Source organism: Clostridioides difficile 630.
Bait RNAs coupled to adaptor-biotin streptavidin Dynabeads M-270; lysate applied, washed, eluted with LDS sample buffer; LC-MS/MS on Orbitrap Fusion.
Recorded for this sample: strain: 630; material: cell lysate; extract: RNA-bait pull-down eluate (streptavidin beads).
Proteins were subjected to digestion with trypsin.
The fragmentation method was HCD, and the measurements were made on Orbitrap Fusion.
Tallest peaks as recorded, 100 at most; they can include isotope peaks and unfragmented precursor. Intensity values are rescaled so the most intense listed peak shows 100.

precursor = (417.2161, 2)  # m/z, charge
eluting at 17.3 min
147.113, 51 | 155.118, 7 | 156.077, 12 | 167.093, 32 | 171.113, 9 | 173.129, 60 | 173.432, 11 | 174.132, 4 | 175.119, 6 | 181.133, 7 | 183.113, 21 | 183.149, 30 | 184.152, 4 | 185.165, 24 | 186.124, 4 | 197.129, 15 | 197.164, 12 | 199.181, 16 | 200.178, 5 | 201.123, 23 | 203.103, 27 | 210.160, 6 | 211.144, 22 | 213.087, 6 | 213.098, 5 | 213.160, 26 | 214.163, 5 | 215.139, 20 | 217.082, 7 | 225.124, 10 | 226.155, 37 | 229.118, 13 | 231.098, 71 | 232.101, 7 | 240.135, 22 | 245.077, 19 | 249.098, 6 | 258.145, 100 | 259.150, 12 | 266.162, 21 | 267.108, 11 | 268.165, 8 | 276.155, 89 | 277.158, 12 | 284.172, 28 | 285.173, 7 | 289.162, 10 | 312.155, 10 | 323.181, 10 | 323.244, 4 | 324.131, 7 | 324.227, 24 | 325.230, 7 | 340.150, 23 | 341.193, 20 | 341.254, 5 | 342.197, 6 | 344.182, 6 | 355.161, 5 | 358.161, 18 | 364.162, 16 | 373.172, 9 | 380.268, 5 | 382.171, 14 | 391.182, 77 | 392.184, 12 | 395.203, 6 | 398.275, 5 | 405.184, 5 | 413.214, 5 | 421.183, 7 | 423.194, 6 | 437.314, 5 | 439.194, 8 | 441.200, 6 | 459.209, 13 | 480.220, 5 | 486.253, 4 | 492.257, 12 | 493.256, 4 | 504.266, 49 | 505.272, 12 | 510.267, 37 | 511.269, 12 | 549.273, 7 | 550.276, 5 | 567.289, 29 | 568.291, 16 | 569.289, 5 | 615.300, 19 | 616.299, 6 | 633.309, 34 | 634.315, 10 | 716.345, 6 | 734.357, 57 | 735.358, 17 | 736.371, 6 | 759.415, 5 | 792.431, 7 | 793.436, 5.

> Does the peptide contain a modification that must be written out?
No, nothing to report.

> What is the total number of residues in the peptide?
A total of 7 residues.

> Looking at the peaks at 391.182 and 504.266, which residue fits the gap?
With a residue mass of 113.084, leucine or isoleucine (L/I) matches the gap of 113.084.

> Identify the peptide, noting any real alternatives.
#1 VTEIDEK [99%]

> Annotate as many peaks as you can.
147.113 -> y1+, 173.129 -> a2+, 174.132 -> a2+ isotope, 183.113 -> b2-H2O+, 201.123 -> b2+, 258.145 -> y2-H2O+, 259.150 -> y2-H2O+ isotope, 276.155 -> y2+, 277.158 -> y2+ isotope, 312.155 -> b3-H2O+, 340.150 -> internal EID-H2O, 344.182 -> internal TEI, 358.161 -> internal EID, 373.172 -> y3-H2O+, 391.182 -> y3+, 392.184 -> y3+ isotope, 459.209 -> internal TEID, 486.253 -> y4-H2O+, 504.266 -> y4+, 505.272 -> y4+ isotope, 615.300 -> y5-H2O+, 616.299 -> y5-H2O+ isotope, 633.309 -> y5+, 634.315 -> y5+ isotope, 716.345 -> y6-H2O+, 734.357 -> y6+, 735.358 -> y6+ isotope

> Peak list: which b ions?
b2.

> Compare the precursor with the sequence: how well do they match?
Theoretical m/z 417.2162; mass error -0.2 ppm.

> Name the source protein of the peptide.
Polyribonucleotide nucleotidyltransferase (pnp, Q18BI4), residues 678 to 684.

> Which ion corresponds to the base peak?
The ion y2-H2O+ gives the peak at m/z 258.145; it corresponds to the last 2 residues (EK), charge 1+ after loss of water.